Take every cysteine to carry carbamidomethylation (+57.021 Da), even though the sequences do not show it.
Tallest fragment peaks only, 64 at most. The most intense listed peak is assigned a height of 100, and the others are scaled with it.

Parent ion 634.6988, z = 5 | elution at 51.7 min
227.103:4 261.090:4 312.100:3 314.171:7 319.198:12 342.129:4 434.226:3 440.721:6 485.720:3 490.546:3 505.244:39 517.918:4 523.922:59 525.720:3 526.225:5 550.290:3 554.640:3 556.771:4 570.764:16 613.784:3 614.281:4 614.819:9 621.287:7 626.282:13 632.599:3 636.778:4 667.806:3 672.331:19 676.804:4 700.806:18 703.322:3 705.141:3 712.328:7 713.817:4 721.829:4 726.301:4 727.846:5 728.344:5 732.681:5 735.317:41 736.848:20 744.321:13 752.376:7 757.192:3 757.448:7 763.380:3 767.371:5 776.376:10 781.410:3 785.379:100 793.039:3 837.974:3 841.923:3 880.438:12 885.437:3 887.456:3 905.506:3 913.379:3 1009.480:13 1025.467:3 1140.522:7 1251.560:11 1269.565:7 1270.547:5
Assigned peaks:
319.198: y3 +TAK
434.226: y4 +D
905.506: y8
614.819: y11^2 +EGH
672.331: y12^2 +D
736.848: y13^2 +E
785.379: y14^2 +P
523.922: y14^3
841.923: y15^2 +L
885.437: y16^2 +S
752.376: b7
880.438: b8 +Q
440.721: b8^2
1009.480: b9 +E
505.244: b9^2
1140.522: b10 +M
570.764: b10^2
1269.565: b11 +E
700.806: b12^2 +M
744.321: b13^2 +S
727.846: y13-H2O^2
728.344: y13-NH3^2
776.376: y14-H2O^2
621.287: b6-H2O
1251.560: b11-H2O
626.282: b11-H2O^2
735.317: b13-H2O^2
227.103: PE internal
261.090: EM internal
342.129: PED internal
Leading candidate: (carb)-GGHSRTLQEMEMSLPEDEGHTRTLDTAK
Confidence: high
Alternatives: nothing close
Monoisotopic mass: 3168.4564 Da
Intensity explained: 79%
Bonds covered: 14 of 27
Protein match: Bromodomain-containing protein 7 (BRD7, Q9NPI1)
Taxon: Homo sapiens
Precursor neutral mass: 3168.458 Da
Order not shown by the fragments: G1-L7, E18-H20, T21-L24, T26-K28

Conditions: The biological source of the sample is Homo sapiens. Experimental condition: strain: U2OS; treatment: untreated; time: 0 h; extract: His10-SUMO-2 conjugate purification (denaturing). Protease: trypsin. Peptides were fragmented with HCD.